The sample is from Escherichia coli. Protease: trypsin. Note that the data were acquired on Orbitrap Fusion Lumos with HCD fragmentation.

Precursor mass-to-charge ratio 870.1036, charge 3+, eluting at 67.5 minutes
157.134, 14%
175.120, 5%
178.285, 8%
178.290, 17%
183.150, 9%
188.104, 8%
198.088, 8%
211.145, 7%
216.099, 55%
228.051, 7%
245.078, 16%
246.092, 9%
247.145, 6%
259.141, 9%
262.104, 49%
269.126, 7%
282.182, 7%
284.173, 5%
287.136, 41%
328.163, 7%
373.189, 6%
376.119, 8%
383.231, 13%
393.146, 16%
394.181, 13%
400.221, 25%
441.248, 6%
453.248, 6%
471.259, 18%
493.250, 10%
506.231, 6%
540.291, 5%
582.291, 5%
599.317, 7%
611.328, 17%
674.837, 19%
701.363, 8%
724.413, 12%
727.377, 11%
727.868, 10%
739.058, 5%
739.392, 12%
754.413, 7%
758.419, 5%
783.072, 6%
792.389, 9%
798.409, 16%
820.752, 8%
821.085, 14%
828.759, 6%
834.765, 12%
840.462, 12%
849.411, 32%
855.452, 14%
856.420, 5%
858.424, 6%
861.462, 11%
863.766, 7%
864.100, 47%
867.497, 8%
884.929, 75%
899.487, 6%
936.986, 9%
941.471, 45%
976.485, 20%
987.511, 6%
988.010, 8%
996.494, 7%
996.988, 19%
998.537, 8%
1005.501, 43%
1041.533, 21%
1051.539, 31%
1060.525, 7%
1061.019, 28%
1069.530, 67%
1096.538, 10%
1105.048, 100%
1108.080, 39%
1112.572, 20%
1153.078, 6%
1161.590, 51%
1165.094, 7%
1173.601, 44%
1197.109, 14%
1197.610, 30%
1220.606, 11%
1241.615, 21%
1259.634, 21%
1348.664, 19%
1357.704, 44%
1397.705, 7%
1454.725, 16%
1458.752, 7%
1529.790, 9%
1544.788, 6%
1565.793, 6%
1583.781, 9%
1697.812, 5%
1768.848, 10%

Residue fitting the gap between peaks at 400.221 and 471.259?
It works out to 71.038, which fits alanine (A) (residue mass 71.037).

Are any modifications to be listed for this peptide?
No, nothing to report.

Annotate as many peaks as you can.
y2 +HK 284.173 | y4 +QQ 540.291 | y5 +A 611.328 | y6 +I 724.413 | y7 +M 855.452 | y8 +W 1041.533 | y9 +A 1112.572 | y10 +E 1241.615 | y12 +GV 1397.705 | y13 +G 1454.725 | y13²⁺ 727.868 | y14 +E 1583.781 | y14²⁺ 792.389 | y15 +N 1697.812 | y15²⁺ 849.411 | y16 +A 1768.848 | y16²⁺ 884.929 | y17²⁺ +I 941.471 | y18²⁺ +Q 1005.501 | y19²⁺ +Q 1069.530 | y20²⁺ +A 1105.048 | y21²⁺ +L 1161.590 | y22²⁺ +A 1197.109 | y22³⁺ 798.409 | b2 +NT 216.099 | b3 +A 287.136 | b4 +L 400.221 | b5 +A 471.259 | b6 +Q 599.317 | b7 +Q 727.377 | b8 +I 840.462 | y18-H2O²⁺ 996.494 | y18-NH3²⁺ 996.988 | y19-H2O²⁺ 1060.525 | y19-NH3²⁺ 1061.019 | y20-NH3²⁺ 1096.538 | y21-NH3²⁺ 1153.078 | b2-H2O 198.088 | b3-H2O 269.126 | b5-H2O 453.248 | b6-NH3 582.291 | a2 188.104 | a3 259.141 | precursor-H2O³⁺ 864.100 | internal AQQ 328.163 | internal LAQQ 441.248 | y22²⁺ iso1 1197.610

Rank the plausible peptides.
NTALAQQIANEGGVEAWMIAQQHK
Posterior probability: 99%
Next best: n/a